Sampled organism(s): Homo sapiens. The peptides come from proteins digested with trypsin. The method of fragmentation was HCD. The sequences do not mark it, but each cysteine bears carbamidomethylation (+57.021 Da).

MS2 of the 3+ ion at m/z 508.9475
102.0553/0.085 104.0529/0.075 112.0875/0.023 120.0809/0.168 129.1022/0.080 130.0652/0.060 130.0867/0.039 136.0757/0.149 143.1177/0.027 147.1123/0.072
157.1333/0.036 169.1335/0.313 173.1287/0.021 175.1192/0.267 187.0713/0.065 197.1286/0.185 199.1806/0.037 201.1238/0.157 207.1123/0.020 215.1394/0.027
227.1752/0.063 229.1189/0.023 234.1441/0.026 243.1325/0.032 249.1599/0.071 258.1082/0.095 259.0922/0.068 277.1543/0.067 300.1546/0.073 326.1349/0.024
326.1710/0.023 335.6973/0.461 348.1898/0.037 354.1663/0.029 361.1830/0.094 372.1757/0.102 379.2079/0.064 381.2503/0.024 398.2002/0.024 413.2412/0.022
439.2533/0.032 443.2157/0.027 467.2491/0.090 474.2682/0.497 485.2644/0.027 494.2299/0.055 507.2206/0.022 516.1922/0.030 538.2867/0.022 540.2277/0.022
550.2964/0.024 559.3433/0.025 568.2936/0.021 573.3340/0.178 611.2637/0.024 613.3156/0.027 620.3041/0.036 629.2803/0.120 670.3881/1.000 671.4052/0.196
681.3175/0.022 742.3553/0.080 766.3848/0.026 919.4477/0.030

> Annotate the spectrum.
a1 (102.0553), imm R-17 (112.0875), int(PV-28) (169.1335), y1 (175.1192), int(AD) (187.0713), int(PV) (197.1286), int(LI-28) (199.1806), int(EL-28) (215.1394), int(LI) (227.1752), int(EL) (243.1325), int(ADA) (258.1082), b2 (259.0922), int(IAD) (300.1546), y6^2 (335.6973), b3-18 (354.1663), y3 (361.1830), b3 (372.1757), int(ALPV) (381.2503), int(LIAD) (413.2412), b4-18 (467.2491), y4 (474.2682), b4 (485.2644), b5-18 (538.2867), y5 (573.3340), y6 (670.3881), b7 (742.3553)

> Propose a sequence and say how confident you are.
EELIADALPVLADR
Probability correct: 99%

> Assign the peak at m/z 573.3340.
The ion y5 gives the peak at m/z 573.3340; it corresponds to the last 5 residues (VLADR), charge 1+.

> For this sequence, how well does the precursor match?
Calculated m/z: 508.9471; error: +0.8 ppm.

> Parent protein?
Plakophilin-1 (PKP1, Q13835), residues 365 to 378.

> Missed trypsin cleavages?
No, none.